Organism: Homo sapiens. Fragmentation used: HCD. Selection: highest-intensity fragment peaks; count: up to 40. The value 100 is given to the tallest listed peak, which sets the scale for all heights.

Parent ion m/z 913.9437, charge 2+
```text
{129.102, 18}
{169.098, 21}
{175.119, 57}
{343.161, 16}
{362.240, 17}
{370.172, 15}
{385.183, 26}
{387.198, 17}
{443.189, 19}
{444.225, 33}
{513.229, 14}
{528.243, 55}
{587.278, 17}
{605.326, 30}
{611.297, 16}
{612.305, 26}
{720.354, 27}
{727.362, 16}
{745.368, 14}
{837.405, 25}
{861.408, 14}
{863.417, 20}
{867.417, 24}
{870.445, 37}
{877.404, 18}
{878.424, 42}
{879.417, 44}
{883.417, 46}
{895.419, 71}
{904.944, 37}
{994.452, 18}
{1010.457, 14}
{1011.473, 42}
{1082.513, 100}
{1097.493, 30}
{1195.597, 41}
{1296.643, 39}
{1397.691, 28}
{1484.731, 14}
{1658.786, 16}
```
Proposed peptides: {"APSSSTTLAQYDNESKK": "near certain"}
Formula: C76H123N21O31; Monoisotopic mass: 1825.8694 Da; Error: +1.9 ppm; Organism: Homo sapiens; Precursor neutral mass: 1825.873 Da
Assignments:
  129.10 y1-H2O+
  169.10 b2+
  343.16 b4+
  362.24 y3+
  513.23 b6-H2O+
  605.33 y5+
  720.35 y6+
  727.36 b8-H2O+
  745.37 b8+
  878.42 y16++
  883.42 y7+
  904.94 parent-H2O++
  994.45 y8-NH3+
  1011.47 y8+
  1082.51 y9+
  1195.60 y10+
  1296.64 y11+
  1397.69 y12+
  1484.73 y13+
  1658.79 y15+